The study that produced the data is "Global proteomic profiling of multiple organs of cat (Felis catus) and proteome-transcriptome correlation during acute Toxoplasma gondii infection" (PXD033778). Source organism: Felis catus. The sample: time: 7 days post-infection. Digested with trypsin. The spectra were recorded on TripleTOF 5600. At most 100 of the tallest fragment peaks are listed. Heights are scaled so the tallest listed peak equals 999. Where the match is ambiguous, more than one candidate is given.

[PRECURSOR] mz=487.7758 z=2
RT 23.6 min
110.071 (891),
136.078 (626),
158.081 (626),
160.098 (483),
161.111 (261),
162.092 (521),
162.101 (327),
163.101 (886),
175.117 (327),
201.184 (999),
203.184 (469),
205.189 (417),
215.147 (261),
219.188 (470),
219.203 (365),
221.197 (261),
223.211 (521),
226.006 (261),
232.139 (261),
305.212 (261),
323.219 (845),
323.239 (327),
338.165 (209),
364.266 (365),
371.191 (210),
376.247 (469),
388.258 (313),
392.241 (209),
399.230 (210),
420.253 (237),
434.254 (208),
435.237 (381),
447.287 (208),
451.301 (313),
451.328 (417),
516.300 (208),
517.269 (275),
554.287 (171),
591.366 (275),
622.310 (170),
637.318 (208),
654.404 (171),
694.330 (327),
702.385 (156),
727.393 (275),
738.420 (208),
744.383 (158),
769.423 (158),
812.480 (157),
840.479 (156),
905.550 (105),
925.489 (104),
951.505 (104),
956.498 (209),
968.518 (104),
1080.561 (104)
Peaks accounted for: none made
Shortlist: unassigned
Measured neutral mass: 973.537 Da